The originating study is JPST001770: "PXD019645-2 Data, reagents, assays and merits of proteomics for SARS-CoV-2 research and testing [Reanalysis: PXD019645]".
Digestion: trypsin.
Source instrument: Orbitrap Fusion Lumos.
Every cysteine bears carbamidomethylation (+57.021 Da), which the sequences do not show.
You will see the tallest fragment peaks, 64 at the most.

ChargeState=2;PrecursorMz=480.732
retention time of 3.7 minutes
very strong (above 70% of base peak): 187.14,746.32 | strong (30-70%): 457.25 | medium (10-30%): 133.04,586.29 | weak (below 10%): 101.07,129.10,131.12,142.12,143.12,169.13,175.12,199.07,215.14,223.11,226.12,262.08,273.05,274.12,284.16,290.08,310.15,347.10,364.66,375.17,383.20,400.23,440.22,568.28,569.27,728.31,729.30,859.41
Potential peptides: {"TLCEGPQR": "high"}
Modified residues: only the fixed ones | Calculated monoisotopic mass: 959.4495 Da | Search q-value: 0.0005 | Order taken from the database: P6-Q7
Ions assigned: 101.07: imm(Q), 133.04: imm(C(cam)), 175.12: y(1), 187.14: a(2), 215.14: b(2), 226.12: int(PQ), 262.08: int(CE-CO), 274.12: int(LC), 290.08: int(CE), 347.10: int(CEG), 364.66: y(6)-H2O++, 375.17: b(3), 383.20: y(3)-NH3, 400.23: y(3), 440.22: y(4)-NH3, 457.25: y(4), 568.28: y(5)-H2O, 569.27: y(5)-NH3, 586.29: y(5), 728.31: y(6)-H2O, 729.30: y(6)-NH3, 746.32: y(6), 859.41: y(7)